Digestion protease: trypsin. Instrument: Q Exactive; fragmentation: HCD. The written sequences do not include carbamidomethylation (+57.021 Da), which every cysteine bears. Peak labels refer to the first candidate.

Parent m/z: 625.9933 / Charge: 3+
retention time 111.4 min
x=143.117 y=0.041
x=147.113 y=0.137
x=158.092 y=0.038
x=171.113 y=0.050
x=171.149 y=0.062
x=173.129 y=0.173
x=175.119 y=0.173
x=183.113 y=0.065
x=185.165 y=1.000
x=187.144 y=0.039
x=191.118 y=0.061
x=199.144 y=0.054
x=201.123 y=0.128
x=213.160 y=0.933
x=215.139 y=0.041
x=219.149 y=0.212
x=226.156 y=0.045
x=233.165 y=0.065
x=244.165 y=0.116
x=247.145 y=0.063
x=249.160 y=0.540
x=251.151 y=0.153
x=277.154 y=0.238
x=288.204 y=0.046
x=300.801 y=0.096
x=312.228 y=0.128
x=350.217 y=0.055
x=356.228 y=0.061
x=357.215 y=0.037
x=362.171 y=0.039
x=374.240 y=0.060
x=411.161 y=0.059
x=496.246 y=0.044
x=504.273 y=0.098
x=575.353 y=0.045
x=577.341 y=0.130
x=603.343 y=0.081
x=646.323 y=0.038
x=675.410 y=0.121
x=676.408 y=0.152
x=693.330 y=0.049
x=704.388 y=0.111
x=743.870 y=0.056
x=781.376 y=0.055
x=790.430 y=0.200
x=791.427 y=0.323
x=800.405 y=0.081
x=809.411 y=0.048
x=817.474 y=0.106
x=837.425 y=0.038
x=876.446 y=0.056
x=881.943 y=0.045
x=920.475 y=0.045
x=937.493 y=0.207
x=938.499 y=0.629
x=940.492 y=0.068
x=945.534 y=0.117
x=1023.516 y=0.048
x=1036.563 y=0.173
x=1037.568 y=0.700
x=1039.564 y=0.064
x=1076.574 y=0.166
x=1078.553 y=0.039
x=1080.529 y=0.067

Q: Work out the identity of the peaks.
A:
- y1+, 175.119
- y4+, 504.273
- y5+, 603.343
- y6+, 704.388
- y7+, 817.474
- y8+, 945.534
- y9+, 1076.574
- y13++, 743.870
- y13+++, 496.246
- y15++, 881.943
- b2+, 277.154
- b7+, 800.405
- y1-NH3+, 158.092
- a2+, 249.160
- internal-TDGH, 411.161

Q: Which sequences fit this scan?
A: IYITDGHMQLTVLTDR 0.99
Looks chimeric with: LVVFDTSLQVK [z=2] - y1+ 147.113, b2+ 213.160, b3+ 312.228, y3+ 374.240, y7+ 790.430, y8+ 937.493, y9+ 1036.563